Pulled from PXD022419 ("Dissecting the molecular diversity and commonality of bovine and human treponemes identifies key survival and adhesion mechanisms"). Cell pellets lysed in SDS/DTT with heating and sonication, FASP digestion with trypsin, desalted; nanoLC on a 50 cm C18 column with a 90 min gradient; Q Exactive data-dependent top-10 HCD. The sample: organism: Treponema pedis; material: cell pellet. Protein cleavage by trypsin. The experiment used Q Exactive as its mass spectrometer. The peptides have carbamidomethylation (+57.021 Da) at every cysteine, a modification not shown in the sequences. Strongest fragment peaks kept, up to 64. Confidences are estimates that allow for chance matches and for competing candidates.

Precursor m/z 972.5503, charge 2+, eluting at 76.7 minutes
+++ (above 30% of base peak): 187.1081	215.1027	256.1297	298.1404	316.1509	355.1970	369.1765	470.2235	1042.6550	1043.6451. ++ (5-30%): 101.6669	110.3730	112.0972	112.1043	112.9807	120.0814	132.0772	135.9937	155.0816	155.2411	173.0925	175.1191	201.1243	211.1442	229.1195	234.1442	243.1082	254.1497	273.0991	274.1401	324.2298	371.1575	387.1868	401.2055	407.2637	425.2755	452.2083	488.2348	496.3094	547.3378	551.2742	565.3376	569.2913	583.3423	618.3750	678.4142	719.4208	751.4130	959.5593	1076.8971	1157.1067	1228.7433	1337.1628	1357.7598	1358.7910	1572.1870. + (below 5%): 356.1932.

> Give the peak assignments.
234.1442 (y2), 547.3378 (y5), 618.3750 (y6), 719.4208 (y7), 1042.6550 (y10), 1228.7433 (y12), 215.1027 (b2), 316.1509 (b3), 387.1868 (b4), 488.2348 (b5), 298.1404 (b3-H2O), 369.1765 (b4-H2O), 470.2235 (b5-H2O), 569.2913 (b6-H2O), 187.1081 (a2), 155.0816 (int. TA-H2O), 173.0925 (int. TA), 201.1243 (int. VT), 211.1442 (int. PL), 229.1195 (int. VE), 256.1297 (int. TAT-H2O), 274.1401 (int. TAT), 324.2298 (int. PLI), 401.2055 (int. ATVE), 425.2755 (int. PLIT), 496.3094 (int. PLITA), 583.3423 (int. PLITAS)

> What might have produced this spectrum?
DVTATVESVPLITASILSK (prob. 0.99)

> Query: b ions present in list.
b2, b3, b4 and b5.

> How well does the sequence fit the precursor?
That is an error of +1.7 ppm, since the calculated m/z is 972.5486.

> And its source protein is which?
thymidine phosphorylase (HMPREF9195_00542, A0AA87TFQ6, Treponema medium), residues 174 to 192; it is shared, with other genes numbering 1.